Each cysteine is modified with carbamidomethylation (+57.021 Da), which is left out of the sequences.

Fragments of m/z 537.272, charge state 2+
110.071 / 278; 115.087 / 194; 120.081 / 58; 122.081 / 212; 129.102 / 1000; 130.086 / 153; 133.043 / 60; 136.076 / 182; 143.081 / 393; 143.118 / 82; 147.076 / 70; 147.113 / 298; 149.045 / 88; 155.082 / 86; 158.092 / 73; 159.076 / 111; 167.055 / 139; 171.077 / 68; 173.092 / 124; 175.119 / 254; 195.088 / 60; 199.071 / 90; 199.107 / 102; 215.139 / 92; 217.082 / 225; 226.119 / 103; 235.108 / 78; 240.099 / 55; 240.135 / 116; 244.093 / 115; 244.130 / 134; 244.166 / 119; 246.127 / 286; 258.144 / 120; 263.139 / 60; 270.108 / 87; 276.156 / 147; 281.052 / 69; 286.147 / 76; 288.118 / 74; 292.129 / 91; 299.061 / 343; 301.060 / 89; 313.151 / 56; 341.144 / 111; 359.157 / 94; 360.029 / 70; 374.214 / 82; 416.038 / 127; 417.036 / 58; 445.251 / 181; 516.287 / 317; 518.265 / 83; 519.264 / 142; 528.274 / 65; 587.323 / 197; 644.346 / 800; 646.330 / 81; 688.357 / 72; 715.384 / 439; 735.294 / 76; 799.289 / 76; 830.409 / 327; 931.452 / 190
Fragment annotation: y1 at 175.119, y3 at 374.214, y4 at 445.251, y5 at 516.287, y6 at 587.323, y7 at 644.346, y8 at 715.384, y9 at 830.409, y10 at 931.452, b2 at 143.081, b3 at 244.130, b4 at 359.157, y1-NH3 at 158.092, y2-NH3 at 286.147, b3-H2O at 226.119, b4-H2O at 341.144, a2 at 115.087, internal DAG at 244.093, internal ATD-H2O at 270.108, internal ATD at 288.118
What it could be:
1) AATDAGAAAAQR	secure
Modified residues: none; Formula: C42H72N16O17; Monoisotopic mass: 1072.5261 Da; Intensity explained: 41%; Backbone bonds with an ion: 9 of 11; Order not fixed by the main ion series: A10-Q11

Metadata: Ex vivo fecal microbiota cultured with drugs; proteins trypsin-digested; label-free nanoLC-MS/MS on C18 tip column, 1 h gradient, Orbitrap Exploris 480, DDA top-15 HCD. The sample: organism: human gut metagenome; material: feces (ex vivo cultured gut microbiota). Protein cleavage by trypsin. Which instrument and fragmentation? Orbitrap Exploris 480 and HCD.